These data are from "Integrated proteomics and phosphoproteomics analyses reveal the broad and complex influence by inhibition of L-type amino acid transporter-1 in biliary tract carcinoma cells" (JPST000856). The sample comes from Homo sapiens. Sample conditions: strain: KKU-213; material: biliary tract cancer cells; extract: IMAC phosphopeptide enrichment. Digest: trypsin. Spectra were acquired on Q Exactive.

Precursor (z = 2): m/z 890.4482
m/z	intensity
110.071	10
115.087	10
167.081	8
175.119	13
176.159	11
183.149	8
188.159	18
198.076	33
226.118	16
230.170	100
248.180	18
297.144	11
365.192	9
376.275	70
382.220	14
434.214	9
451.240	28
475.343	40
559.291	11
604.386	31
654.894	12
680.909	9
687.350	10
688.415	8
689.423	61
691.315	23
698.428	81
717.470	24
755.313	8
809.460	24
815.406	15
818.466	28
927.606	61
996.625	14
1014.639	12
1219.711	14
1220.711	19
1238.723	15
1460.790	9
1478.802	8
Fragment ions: 376.275 -> y1 +K[TMT6plex] | 475.343 -> y2 +V | 604.386 -> y3 +E | 717.470 -> y4 +L | 927.606 -> y6 +PL | 996.625 -> y7-H3PO4 | 689.423 -> y10-H3PO4^2 | 755.313 -> b6-H3PO4 | 382.220 -> internal-PQR | 230.170 -> cleaved tag
Assignment: [Acetyl]-M[Oxidation]DPQRS[Phospho]PLLEVK[TMT6plex] [very high, 99%]
Modified residues: acetylation on the N-terminus, oxidation on M1, phosphorylation on S6 and a TMT 6/10/11-plex tag on K12 | Chemical formula: C71[13C]4H128N18[15N]O26PS | Error: -1.3 ppm | Explained intensity: 46% | Bonds covered: 5 of 11 | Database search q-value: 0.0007 | Protein match: Kinesin-like protein KIFC1 (KIFC1, Q9BW19) | Organism: Homo sapiens | Neutral mass: 1778.882 Da | Order taken from the database: M1-S6, P7-L8